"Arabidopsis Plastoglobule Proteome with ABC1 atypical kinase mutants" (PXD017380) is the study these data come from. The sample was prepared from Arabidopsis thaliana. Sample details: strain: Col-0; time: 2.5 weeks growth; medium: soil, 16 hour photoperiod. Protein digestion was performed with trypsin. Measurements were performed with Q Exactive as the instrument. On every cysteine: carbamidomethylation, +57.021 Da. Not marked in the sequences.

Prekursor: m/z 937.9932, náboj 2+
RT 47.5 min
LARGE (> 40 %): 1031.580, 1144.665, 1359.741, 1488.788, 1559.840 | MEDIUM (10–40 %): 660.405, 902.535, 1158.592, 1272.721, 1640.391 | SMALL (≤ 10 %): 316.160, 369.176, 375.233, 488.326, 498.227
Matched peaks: 1359.741 is y13, 1144.665 is y10, 1488.788 is y14, 1031.580 is y9, 1559.840 is y15, 1272.721 is y12, 660.405 is y6, 902.535 is y8, 375.233 is y3, 498.227 is b5-H2O, 369.176 is b4-H2O, 488.326 is y4
Hits:
1. ESVAESGALEEITALLSR | 0.90
PTMs: none | Monoisotopic mass: 1873.9633 Da | Error: +4.6 ppm | Intensity explained: 91%